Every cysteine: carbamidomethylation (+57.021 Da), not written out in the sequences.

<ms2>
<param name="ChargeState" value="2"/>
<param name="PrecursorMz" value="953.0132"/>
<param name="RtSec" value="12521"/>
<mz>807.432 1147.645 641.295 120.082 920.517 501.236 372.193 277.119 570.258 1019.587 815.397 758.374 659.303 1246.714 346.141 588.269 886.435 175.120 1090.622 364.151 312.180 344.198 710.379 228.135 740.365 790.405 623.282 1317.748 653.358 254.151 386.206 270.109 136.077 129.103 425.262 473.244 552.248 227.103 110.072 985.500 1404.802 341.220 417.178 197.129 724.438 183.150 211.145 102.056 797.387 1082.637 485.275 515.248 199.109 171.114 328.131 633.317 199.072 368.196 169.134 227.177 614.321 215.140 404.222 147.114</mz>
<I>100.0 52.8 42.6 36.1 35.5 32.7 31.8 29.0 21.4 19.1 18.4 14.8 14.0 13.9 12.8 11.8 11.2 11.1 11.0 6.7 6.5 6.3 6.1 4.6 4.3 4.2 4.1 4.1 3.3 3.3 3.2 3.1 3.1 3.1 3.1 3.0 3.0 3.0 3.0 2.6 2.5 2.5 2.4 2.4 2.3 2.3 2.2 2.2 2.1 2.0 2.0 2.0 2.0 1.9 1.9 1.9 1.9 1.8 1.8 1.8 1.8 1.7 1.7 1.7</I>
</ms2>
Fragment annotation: 175.120 is y1 +R | 312.180 is y2 +H | 425.262 is y3 +L | 653.358 is y5 +PM | 710.379 is y6 +G | 807.432 is y7 +P | 920.517 is y8 +L | 1019.587 is y9 +V | 1090.622 is y10 +A | 1147.645 is y11 +G | 1246.714 is y12 +V | 1317.748 is y13 +A | 372.193 is b3 +(-17.03)-QLF | 501.236 is b4 +E | 588.269 is b5 +S | 659.303 is b6 +A | 758.374 is b7 +V | 815.397 is b8 +G | 886.435 is b9 +A | 985.500 is b10 +V | 790.405 is y7-NH3 | 570.258 is b5-H2O | 641.295 is b6-H2O | 740.365 is b7-H2O | 797.387 is b8-H2O | 197.129 is a2 | 344.198 is a3 | 473.244 is a4 | 171.114 is int AV | 183.150 is int LP-CO | 211.145 is int LP | 228.135 is int AVG | 277.119 is int FE | 341.220 is int GAVL | 346.141 is int FES-H2O | 364.151 is int FES | 633.317 is int PGPMLH | 102.056 is imm. E | 110.072 is imm. H | 120.082 is imm. F
Candidate sequences:
1. (-17.03)-QLFESAVGAVLPGPMLHR [99%]
Modifications: cyclisation to pyroglutamate on the N-terminus | Theoretical neutral mass: 1903.9978 Da | Precursor mass error: +7.3 ppm | Protein match: Glycerate kinase (GLYCTK, Q8IVS8) | Residues: 40-57 | Measured neutral mass: 1904.012 Da

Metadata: The sample is from Homo sapiens. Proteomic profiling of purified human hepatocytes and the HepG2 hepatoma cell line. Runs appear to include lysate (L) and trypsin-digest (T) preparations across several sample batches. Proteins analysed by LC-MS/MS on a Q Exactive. The sample: method: Q Exactive, LC-MS/MS. The digest was prepared with trypsin. Precursor fragmentation: HCD.